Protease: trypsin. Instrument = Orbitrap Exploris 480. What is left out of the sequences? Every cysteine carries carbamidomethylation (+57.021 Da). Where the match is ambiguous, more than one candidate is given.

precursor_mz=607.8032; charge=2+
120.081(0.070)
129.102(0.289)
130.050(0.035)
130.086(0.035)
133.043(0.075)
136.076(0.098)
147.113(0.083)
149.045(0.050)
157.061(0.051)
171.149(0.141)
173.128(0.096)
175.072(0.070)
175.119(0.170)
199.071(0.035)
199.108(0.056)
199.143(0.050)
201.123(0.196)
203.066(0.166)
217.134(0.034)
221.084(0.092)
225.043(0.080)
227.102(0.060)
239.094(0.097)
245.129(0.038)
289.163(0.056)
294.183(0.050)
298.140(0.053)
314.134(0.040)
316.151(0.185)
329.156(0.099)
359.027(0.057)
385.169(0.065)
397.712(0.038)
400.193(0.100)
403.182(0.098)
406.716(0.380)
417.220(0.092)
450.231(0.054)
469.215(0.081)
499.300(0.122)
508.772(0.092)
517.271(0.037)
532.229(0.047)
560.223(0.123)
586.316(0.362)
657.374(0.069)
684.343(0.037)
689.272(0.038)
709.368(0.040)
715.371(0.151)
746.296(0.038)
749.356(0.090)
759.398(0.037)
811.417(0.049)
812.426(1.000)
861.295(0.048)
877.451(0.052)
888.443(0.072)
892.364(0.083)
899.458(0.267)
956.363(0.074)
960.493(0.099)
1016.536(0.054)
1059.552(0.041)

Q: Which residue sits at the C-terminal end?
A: Arginine (R).

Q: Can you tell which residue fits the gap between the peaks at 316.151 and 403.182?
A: Between the peaks lies a gap of 87.031, matching serine (S), for which the residue mass is 87.032.

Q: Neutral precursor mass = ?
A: 1213.592 Da, i.e. (m/z − 1.00728) × 2.

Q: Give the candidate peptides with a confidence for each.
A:
1) SDLSPESPQVR - 99%

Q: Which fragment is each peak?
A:
175.119	y1
499.300	y4
715.371	y6
812.426	y7
406.716	y7^2
899.458	y8
450.231	y8^2
203.066	b2
316.151	b3
403.182	b4
397.712	y7-18^2
298.140	b3-18
385.169	b4-18
175.072	a2
173.128	LS-28 internal
199.108	PE-28 internal
201.123	LS internal
227.102	PE internal
314.134	SPE internal